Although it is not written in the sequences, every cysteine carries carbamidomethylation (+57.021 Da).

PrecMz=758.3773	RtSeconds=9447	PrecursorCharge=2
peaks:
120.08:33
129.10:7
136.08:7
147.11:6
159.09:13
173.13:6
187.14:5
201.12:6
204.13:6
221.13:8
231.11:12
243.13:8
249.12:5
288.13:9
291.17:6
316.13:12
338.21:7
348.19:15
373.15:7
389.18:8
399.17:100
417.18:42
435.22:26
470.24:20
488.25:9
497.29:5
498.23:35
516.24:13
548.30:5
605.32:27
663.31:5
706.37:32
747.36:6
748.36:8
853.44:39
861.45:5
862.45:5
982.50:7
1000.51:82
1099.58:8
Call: [Gln->pyro-Glu]-QGFTVFFTGLSGSGK
Match probability: 99%
PTMs: cyclisation to pyroglutamate on the N-terminus
Formula: C71H102N16O21
Calculated monoisotopic mass: 1514.7405 Da
Precursor error: -0.3 ppm
Explained intensity: 86%
Cleavages seen: 12 of 14
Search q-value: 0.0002
Observed mass: 1514.740 Da
Residues the ladder does not order: Q1-F3
Marked peaks:
mz,ion
120.08,imm. F
129.10,y1-H2O
147.11,y1
173.13,int. TV-CO
201.12,int. TV
204.13,y2
221.13,int. FT-CO
231.11,int. FT-H2O
249.12,int. FT
288.13,a3
291.17,y3
316.13,b3
348.19,y4
389.18,a4
399.17,b4-H2O
417.18,b4
435.22,y5
488.25,a5
498.23,b5-H2O
516.24,b5
548.30,y6
605.32,y7
663.31,b6
706.37,y8
853.44,y9
982.50,y10-H2O
1000.51,y10
1099.58,y11

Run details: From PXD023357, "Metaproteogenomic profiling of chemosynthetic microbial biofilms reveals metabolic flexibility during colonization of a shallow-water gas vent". Experimental condition: organism: microbial mat metagenome (Epsilon- and Gammaproteobacteria); material: filamentous microbial biofilm; setting: shallow-water marine gas vent, about 3 m depth; extract: total protein, Laemmli buffer and urea, in-gel trypsin digest; method: label-free nanoLC-MS/MS, C18, Q Exactive HF, data-dependent acquisition. The digest was prepared with trypsin.